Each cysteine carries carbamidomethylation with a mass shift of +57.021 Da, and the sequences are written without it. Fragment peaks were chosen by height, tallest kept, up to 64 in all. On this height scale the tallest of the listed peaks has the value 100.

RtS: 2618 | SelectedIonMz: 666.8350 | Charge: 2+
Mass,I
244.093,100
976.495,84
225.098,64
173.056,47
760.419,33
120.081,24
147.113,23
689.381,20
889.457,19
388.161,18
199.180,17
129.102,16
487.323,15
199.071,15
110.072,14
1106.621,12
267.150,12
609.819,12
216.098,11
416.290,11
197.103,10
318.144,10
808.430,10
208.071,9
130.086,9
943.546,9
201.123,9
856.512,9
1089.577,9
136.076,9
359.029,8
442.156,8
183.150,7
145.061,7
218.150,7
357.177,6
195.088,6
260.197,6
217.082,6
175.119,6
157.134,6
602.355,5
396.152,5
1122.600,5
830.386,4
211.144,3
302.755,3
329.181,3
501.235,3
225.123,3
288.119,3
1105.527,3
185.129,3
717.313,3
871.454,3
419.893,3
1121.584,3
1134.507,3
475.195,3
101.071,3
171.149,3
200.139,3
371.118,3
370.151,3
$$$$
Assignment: DGAISEASDAK[+27.9949]LK (90%)
Modified residues: formylation on K11 | Monoisotopic mass: 1331.6569 Da | Explained intensity: 58% | Protein: ATP synthase subunit alpha, mitochondrial (blw, P35381) | Residues: 528-540 | Measured neutral mass: 1331.655 Da
Peak identities:
| m/z | ion |
|---|---|
| 129.102 | y1-H2O |
| 130.086 | y1-NH3 |
| 145.061 | a2 |
| 147.113 | y1 |
| 157.134 | int. AI-CO |
| 173.056 | b2 |
| 185.129 | int. AI |
| 199.071 | int. SE-H2O |
| 201.123 | int. IS |
| 216.098 | a3 |
| 217.082 | int. SE |
| 244.093 | b3 |
| 260.197 | y2 |
| 288.119 | int. SEA |
| 329.181 | a4 |
| 357.177 | b4 |
| 416.290 | y3 |
| 487.323 | y4 |
| 602.355 | y5 |
| 689.381 | y6 |
| 760.419 | y7 |
| 871.454 | y8-H2O |
| 889.457 | y8 |
| 976.495 | y9 |
| 1089.577 | y10 |

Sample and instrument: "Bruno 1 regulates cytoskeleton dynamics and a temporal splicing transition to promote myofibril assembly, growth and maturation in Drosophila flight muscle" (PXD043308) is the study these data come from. Derived from Drosophila melanogaster. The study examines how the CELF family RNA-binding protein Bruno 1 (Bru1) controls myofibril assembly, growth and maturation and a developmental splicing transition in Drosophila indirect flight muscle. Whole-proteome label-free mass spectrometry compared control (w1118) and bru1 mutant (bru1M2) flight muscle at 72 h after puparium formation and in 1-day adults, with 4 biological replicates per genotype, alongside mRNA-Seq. Sample details: material: flight muscle. Enzymatic digestion was performed using trypsin. Which instrument and fragmentation? Q Exactive HF and HCD.